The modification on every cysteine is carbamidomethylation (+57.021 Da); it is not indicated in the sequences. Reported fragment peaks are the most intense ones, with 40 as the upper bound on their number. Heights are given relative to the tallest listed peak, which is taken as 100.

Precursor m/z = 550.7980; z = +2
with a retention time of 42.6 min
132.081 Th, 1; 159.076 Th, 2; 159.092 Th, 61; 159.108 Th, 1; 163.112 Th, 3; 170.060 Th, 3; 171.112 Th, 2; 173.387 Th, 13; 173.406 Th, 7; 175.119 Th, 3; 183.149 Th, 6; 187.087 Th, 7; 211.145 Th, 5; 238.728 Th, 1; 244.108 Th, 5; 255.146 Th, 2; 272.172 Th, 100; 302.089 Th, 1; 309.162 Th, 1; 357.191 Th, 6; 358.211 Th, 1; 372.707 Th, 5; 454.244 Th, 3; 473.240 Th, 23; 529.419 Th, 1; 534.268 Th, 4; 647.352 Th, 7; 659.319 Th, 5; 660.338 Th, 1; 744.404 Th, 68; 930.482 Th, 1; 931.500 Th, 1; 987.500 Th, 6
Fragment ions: {"175.119": "y1", "272.172": "y2", "534.268": "y4", "647.352": "y5", "744.404": "y6", "372.707": "y6++", "930.482": "y7", "987.500": "y8", "171.112": "b2", "357.191": "b3", "454.244": "b4", "255.146": "y2-NH3", "183.149": "PL-CO internal", "211.145": "PL internal", "244.108": "GW internal", "358.211": "PLF internal", "473.240": "PLFD internal", "159.092": "imm. W"}
Likeliest peptide: LGWPLFDPR
How sure: 0.99
Also possible: none found
Modified residues: none
Monoisotopic mass: 1099.5815 Da
Intensity explained: 86%
Source protein: dTDP-glucose 4,6-dehydratase (rfbB, A0A0D8FUD2)

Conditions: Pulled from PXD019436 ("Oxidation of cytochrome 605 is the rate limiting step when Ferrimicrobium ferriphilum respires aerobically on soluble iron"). In terms of species, the sample is from Ferrimicrobium acidiphilum DSM 19497. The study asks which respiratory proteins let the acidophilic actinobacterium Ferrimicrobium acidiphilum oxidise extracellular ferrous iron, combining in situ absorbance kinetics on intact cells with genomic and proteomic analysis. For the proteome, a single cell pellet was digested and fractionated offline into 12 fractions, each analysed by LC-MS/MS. Conditions of this sample: run type: fraction series; strain: DSM 19497; material: cells; fraction: basic reverse phase fraction 04. Enzymatic digestion was performed using trypsin. Instrument used: Orbitrap Fusion. Fragmentation used: HCD.